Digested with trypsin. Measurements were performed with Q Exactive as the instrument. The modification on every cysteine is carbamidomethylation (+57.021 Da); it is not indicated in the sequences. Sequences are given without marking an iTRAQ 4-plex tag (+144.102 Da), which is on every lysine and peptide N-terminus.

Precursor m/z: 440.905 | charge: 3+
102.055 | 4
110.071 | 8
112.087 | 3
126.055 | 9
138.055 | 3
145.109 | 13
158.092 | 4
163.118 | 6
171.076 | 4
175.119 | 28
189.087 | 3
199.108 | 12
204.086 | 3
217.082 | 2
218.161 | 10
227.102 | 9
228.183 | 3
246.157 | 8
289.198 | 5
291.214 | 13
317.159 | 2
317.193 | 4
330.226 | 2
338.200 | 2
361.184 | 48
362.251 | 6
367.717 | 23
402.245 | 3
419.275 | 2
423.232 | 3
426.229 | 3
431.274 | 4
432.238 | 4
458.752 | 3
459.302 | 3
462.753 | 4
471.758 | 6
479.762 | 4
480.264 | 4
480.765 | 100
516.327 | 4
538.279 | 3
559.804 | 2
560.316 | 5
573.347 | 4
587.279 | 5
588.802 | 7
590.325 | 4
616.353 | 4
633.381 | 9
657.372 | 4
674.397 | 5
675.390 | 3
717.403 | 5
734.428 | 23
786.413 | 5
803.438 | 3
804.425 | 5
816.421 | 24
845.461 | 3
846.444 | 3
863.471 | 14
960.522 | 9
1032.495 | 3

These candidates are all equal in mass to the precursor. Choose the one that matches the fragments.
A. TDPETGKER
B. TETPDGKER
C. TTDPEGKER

The answer is A, TDPETGKER.

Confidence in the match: secure, 99%
Annotated peaks: 102.055 is Imm-E, 112.087 is Imm-R-NH3, 145.109 is intact tag, 158.092 is y1-NH3, 175.119 is y1, 199.108 is int. PE-CO, 218.161 is a1, 227.102 is int. PE, 246.157 is b1, 317.193 is y4^2, 330.226 is int. GK, 361.184 is b2, 367.717 is y5^2, 402.245 is int. KE, 423.232 is y6-H2O^2, 431.274 is int. TGK, 432.238 is y6^2, 471.758 is y7-H2O^2, 480.765 is y7^2, 538.279 is y8^2, 560.316 is int. ETGK, 587.279 is b4, 616.353 is y4-NH3, 633.381 is y4, 657.372 is int. PETGK, 717.403 is y5-NH3, 734.428 is y5, 786.413 is int. PETGKE, 845.461 is y6-H2O, 846.444 is y6-NH3, 863.471 is y6, 960.522 is y7